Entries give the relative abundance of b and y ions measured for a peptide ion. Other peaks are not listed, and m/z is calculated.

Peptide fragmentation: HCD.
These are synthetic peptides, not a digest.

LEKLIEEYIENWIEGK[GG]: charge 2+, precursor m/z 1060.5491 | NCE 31
243.134 60 b2
261.156 450 y1
318.177 999 y2
371.229 140 b3
447.220 460 y3
484.313 460 b4
560.304 250 y4
597.397 280 b5
726.440 130 b6
746.383 190 y5
780.901 30 b12 2+
855.482 130 b7
860.426 170 y6
930.475 20 b15 2+
939.486 80 y14 2+
989.469 210 y7
1004.007 90 y15 2+
1018.546 190 b8
1102.553 100 y8
1131.630 150 b9
1260.672 120 b10
1265.616 70 y9
1374.715 100 b11
1394.659 80 y10
1523.701 100 y11
1560.794 90 b12
1636.785 70 y12
1673.879 70 b13
1802.921 50 b14

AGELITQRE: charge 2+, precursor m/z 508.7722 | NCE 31
129.066 180 b2
148.060 50 y1
258.108 549 b3
304.162 70 y2
323.680 20 y5 2+
371.193 310 b4
380.222 20 y6 2+
432.220 130 y3
484.277 30 b5
533.268 999 y4
646.352 749 y5
759.436 310 y6
869.484 10 b8
888.479 40 y7
945.500 40 y8

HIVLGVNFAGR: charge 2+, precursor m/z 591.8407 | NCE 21
232.140 20 y2
251.150 939 b2
303.178 10 y3
350.219 230 b3
450.246 10 y4
463.303 190 b4
520.324 40 b5
523.311 20 y10 2+
564.289 50 y5
619.393 40 b6
663.357 50 y6
720.379 290 y7
833.463 300 y8
932.531 999 y9
951.541 10 b9
1045.615 110 y10

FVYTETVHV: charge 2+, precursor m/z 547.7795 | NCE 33
118.086 130 y1
247.144 350 b2
255.145 999 y2
354.214 140 y3
410.207 30 b3
455.261 120 y4
584.304 160 y5
685.352 370 y6
848.415 639 y7
947.483 70 y8

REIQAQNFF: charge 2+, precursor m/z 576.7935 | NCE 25
166.086 250 y1
264.150 30 b4 2+
286.151 30 b2
299.669 60 b5 2+
313.155 260 y2
363.698 130 b6 2+
399.235 150 b3
420.720 410 b7 2+
427.198 70 y3
494.254 879 b8 2+
527.294 430 b4
555.256 30 y4
598.331 310 b5
626.293 20 y5
726.389 569 b6
754.352 20 y6
840.432 999 b7
987.501 310 b8

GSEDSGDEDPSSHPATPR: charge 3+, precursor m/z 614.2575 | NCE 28
145.061 140 b2
175.119 20 y1
271.158 40 y5 2+
272.172 90 y2
274.103 50 b3
339.688 30 y6 2+
373.219 50 y3
383.204 20 y7 2+
389.130 130 b4
426.720 30 y8 2+
444.257 20 y4
475.246 999 y9 2+
476.162 110 b5
532.760 280 y10 2+
533.184 10 b6
541.309 519 y5
597.281 310 y11 2+
648.211 20 b7
654.794 290 y12 2+
678.368 80 y6
683.305 809 y13 2+
726.821 739 y14 2+
765.400 40 y7
784.335 739 y15 2+
848.856 130 y16 2+
852.432 30 y8
892.280 20 b9
949.485 210 y9
1064.512 30 y10

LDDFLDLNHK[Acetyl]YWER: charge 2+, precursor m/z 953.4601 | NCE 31
175.119 470 y1
229.118 130 b2
344.145 959 b3
490.241 440 y3
491.214 180 b4
594.301 140 y8 2+
653.304 500 y4
708.357 170 y10 2+
719.325 130 b6
781.891 320 y11 2+
823.410 589 y5
839.405 370 y12 2+
896.918 140 y13 2+
960.469 519 y6
1074.512 739 y7
1187.596 649 y8
1302.623 999 y9
1415.707 430 y10
1416.679 210 b11

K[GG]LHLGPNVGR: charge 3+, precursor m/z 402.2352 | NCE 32
166.108 10 y3 2+
175.119 260 y1
232.140 390 y2
247.148 20 b3 2+
271.656 320 y5 2+
300.167 70 y6 2+
303.690 150 b4 2+
331.209 370 y3
356.229 40 b2
356.709 20 y7 2+
425.238 420 y8 2+
437.748 20 b7 2+
445.252 559 y4
481.780 80 y9 2+
487.283 20 b8 2+
493.288 120 b3
542.305 460 y5
599.326 999 y6
606.372 320 b4
663.394 40 b5
712.410 470 y7
849.469 140 y8
874.489 20 b7
962.553 30 y9

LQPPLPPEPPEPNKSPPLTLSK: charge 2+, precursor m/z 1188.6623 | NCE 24
242.150 43 b2
448.277 14 y4
549.340 57 b5
755.466 86 y7
842.498 14 y8
872.488 57 b8
914.496 200 y17 2+
1068.091 999 y20 2+
1181.689 29 y11
1195.636 14 b11
1504.837 86 y14
1621.858 29 b15
1827.985 71 y17

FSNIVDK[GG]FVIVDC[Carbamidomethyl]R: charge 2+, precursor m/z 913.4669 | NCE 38
175.119 110 y1
235.108 90 b2
335.150 999 y2
349.151 310 b3
450.177 130 y3
462.235 80 b4
549.245 190 y4
662.329 250 y5
761.397 240 y6
908.466 350 y7
918.468 20 b7
1150.604 240 y8
1265.631 340 y9
1364.699 240 y10
1477.783 30 y11

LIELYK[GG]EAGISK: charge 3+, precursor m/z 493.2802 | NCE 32
147.113 470 y1
227.175 609 b2
234.145 999 y2
347.229 80 y3
356.218 480 b3
404.250 490 y4
423.738 170 y7 2+
469.302 60 b4
475.287 819 y5
505.269 579 y8 2+
561.811 180 y9 2+
604.330 919 y6
626.333 90 y10 2+
682.875 150 y11 2+
846.468 569 y7
1009.531 539 y8
1122.615 140 y9

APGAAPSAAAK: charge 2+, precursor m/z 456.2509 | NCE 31
147.113 160 y1
169.097 340 b2
218.150 80 y2
226.119 599 b3
272.658 110 y6 2+
289.187 40 y3
297.156 320 b4
368.193 30 b5
420.732 659 y10 2+
447.256 90 y5
544.309 949 y6
623.315 40 b8
686.383 310 y8
694.352 20 b9
743.405 999 y9